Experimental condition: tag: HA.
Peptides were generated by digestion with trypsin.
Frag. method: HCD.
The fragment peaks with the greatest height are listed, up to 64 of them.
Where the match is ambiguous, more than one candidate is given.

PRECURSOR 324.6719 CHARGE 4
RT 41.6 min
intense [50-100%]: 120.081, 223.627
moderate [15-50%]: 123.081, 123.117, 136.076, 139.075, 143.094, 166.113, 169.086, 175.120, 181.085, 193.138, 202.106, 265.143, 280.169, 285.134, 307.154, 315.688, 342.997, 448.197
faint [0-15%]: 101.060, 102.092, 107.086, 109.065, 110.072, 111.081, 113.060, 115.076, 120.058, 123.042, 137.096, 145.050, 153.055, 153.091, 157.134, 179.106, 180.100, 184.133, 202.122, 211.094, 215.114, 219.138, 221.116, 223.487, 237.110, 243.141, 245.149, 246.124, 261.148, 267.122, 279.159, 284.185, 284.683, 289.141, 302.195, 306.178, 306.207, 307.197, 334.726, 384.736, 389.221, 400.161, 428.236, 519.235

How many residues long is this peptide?
Residue count: 10.

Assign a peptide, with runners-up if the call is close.
FHYAFALN(deam)RR
Confidence in the match: 99%
Could also be: none found

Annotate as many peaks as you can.
110.072 [imm(H)], 120.081 [imm(F)], 136.076 [imm(Y)], 166.113 [y2^2+], 175.120 [y1], 215.114 [y3-17^2+], 223.627 [y3^2+], 267.122 [b2-18], 280.169 [y4^2+], 285.134 [b2], 315.688 [y5^2+], 389.221 [y6^2+], 428.236 [y3-18], 448.197 [b3], 519.235 [b4]

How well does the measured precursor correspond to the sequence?
Taking 324.6715 as the calculated m/z, the error equals +1.1 ppm.

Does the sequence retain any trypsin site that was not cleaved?
1, located after R9.